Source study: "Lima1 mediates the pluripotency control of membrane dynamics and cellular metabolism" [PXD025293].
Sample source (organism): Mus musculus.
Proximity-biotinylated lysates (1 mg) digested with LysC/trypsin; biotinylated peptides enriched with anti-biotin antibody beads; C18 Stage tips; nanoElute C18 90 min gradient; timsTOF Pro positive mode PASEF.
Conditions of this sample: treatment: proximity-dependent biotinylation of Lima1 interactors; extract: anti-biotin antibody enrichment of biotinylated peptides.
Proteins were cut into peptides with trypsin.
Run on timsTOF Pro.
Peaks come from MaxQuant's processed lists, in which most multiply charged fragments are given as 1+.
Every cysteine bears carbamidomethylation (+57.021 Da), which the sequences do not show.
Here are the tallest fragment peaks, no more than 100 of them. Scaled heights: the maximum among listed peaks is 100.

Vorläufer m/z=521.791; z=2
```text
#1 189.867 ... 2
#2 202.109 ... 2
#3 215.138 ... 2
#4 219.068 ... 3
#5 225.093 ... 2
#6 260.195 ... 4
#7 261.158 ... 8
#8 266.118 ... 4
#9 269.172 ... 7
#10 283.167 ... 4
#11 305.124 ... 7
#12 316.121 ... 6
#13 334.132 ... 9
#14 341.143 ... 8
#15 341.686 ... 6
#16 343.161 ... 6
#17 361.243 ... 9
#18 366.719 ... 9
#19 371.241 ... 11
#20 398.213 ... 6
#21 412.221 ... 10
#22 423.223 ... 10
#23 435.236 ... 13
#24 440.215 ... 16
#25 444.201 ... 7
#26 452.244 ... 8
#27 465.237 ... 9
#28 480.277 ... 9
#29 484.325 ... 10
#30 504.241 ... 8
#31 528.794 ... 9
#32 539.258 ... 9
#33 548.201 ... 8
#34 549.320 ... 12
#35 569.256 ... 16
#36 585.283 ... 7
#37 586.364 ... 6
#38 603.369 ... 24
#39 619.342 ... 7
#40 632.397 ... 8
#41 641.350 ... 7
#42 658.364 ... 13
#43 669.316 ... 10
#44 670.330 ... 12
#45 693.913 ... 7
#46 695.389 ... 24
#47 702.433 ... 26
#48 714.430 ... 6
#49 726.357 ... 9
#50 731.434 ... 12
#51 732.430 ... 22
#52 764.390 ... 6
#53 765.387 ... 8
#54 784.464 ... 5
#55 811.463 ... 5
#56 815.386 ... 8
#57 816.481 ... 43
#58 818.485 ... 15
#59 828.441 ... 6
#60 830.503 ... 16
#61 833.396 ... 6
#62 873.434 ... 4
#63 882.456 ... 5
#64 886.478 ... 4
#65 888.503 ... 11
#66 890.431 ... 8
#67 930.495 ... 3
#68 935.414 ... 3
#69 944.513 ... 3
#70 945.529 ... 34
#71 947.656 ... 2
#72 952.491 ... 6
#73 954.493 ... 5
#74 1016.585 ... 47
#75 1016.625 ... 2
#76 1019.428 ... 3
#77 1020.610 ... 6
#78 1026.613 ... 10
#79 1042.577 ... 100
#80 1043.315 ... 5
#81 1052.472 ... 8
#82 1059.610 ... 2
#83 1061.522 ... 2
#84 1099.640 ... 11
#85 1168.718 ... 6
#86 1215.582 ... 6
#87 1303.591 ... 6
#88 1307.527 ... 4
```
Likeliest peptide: PENVEITLK
Probability: 99%
Modified residues: none | Chemical formula: C46H79N11O16 | Theoretical neutral mass: 1041.5706 Da | Explained intensity: 34% | Observed mass: 1041.567 Da
Fragment matches:
260.195: y2+
361.243: y3+
603.369: y5+
702.433: y6+
816.481: y7+
945.529: y8+
341.143: b3+
440.215: b4+
569.256: b5+
765.387: b7-H2O+
412.221: a4+
1042.577: precursor+
343.161: int ENV